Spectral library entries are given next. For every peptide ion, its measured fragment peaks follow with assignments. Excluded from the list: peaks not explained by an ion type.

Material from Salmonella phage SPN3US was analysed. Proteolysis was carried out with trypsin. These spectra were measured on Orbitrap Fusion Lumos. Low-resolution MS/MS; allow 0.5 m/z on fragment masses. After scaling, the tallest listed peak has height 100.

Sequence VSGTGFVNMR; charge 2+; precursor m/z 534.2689
120.1:8 <immonium F>
159.0:57 <a2>
175.1:13 <y1>
187.2:44 <b2>
226.2:18 <b3-H2O>
306.2:8 <y2>
317.2:5 <a4>
345.1:8 <b4>
402.2:8 <b5 or y3-H2O>
403.9:17 <y7-H2O²⁺>
420.1:26 <y3>
432.2:30 <y8-H2O²⁺>
475.8:20 <y9-H2O²⁺>
519.2:46 <y4>
666.4:27 <y5>
706.4:7 <y6-NH3>
723.3:83 <y6>
724.4:5 <y6+i>
824.4:18 <y7>
863.4:11 <y8-H2O>
881.4:100 <y8>
882.4:5 <y8+i>
950.4:16 <y9-H2O>
968.4:81 <y9>
969.4:12 <y9+i>
How sure: almost certain

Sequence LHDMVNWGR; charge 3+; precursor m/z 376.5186
110.2:18 <immonium H>
157.1:22 <y1-H2O>
159.2:28 <immonium W>
175.2:23 <y1>
223.2:8 <a2>
232.1:36 <y2>
251.2:36 <b2>
348.1:10 <b3-H2O>
366.1:100 <b3>
367.2:12 <b3+i>
418.2:33 <y3>
497.2:25 <b4>
498.2:7 <b4+i>
532.2:28 <y4>
596.2:9 <b5>
614.2:8 <y5-NH3>
How sure: almost certain

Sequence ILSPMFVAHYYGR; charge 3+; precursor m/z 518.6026
104.1:13 <immonium M>
120.1:7 <immonium F>
157.1:18 <y1-H2O>
199.2:100 <a2>
227.2:46 <b2>
232.2:8 <y2>
314.2:9 <b3>
348.3:15 <y5²⁺>
383.7:12 <y6²⁺>
395.2:15 <y3>
414.3:22 <y10³⁺>
433.3:10 <y7²⁺>
506.9:44 <y8²⁺>
558.2:32 <y4>
572.2:29 <y9²⁺>
620.9:84 <y10²⁺>
664.4:80 <y11²⁺>
695.3:47 <y5>
696.3:11 <y5+i>
766.3:77 <y6>
767.3:13 <y6+i>
865.3:49 <y7>
866.3:10 <y7+i>
1012.4:45 <y8>
1013.4:12 <y8+i>
1143.4:18 <y9>
How sure: almost certain